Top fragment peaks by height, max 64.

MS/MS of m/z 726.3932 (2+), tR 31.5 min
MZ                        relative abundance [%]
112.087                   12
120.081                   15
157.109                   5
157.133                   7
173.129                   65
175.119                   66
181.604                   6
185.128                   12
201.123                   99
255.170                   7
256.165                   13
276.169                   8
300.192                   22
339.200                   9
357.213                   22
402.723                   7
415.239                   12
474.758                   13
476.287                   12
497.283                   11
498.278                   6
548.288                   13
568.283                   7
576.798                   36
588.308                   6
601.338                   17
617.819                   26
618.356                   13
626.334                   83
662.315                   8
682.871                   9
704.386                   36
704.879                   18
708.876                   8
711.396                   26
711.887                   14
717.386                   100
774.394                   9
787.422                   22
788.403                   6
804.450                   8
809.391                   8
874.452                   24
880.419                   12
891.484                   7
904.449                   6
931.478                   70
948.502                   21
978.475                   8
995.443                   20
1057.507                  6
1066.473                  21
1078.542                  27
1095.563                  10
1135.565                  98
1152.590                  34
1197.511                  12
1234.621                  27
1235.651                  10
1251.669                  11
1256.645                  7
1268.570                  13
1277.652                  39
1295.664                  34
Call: SLVGFGSWSVTRR (confident, 99%)
Bond coverage: 8 of 12 | Observed mass: 1450.772 Da | Cleavage: one end was not made by the enzyme
Labelled peaks:
  717.386 p-H2O^2+
  201.123 b2
  1135.565 y10-NH3
  626.334 y11^2+
  931.478 y8-NH3
  175.119 y1
  173.129 a2
  1277.652 b12
  576.798 y10^2+
  1152.590 y10
  1078.542 y9-NH3
  1234.621 y11-NH3
  617.819 y11-NH3^2+
  874.452 y7-NH3
  300.192 b3
  357.213 b4
  787.422 y6-NH3
  948.502 y8
  601.338 y5-NH3
  120.081 imm(F)
  548.288 y9^2+
  474.758 y8^2+
  112.087 imm(R-NH3)
  415.239 y3-NH3
  1251.669 y11
  1095.563 y9
  682.871 y12^2+
  339.200 b4-H2O
  804.450 y6
  402.723 y6^2+
  568.283 y10-NH3^2+
  891.484 y7
  157.109 y1-H2O

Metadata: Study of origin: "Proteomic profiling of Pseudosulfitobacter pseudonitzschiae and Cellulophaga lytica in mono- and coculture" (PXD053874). The study covers Cellulophaga lytica and Pseudosulfitobacter pseudonitzschiae. Sample details: material: cells from agar colonies; medium: RMAR agar (1.2% agar). Enzyme: trypsin. Mass spectrometer Orbitrap Exploris 480, fragmentation HCD.